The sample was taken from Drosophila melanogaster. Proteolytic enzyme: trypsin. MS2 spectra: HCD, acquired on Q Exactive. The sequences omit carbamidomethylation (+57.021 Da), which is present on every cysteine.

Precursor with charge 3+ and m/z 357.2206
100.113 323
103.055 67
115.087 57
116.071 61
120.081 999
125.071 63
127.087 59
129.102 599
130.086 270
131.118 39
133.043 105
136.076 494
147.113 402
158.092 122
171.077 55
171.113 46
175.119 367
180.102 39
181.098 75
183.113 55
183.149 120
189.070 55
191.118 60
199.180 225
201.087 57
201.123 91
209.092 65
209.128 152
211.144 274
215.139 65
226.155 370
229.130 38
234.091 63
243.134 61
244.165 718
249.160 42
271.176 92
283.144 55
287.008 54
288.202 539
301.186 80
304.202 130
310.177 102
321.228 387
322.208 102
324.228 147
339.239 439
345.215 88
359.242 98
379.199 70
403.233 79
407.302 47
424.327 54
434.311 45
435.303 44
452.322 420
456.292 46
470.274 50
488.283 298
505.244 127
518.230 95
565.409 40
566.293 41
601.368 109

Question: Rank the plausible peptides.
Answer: KPLILCTPK [near certain]

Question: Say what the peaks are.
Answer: [(129.102, "y1-H2O"), (130.086, "y1-NH3"), (133.043, "imm(C(cam))"), (147.113, "y1"), (209.128, "b2-NH3"), (226.155, "b2"), (244.165, "y2"), (321.228, "b3-H2O"), (324.228, "internal-PLI"), (339.239, "b3"), (345.215, "y3"), (424.327, "a4"), (434.311, "b4-H2O"), (452.322, "b4"), (505.244, "y4"), (565.409, "b5")]

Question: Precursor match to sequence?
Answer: The calculated value is m/z 357.2195, and the resulting error is +3.2 ppm.

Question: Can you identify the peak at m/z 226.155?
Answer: m/z 226.155 is b2: the first 2 residues (KP), charge 1+.

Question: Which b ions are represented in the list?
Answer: b2, b3, b4 and b5.

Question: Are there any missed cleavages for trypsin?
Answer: The peptide contains none.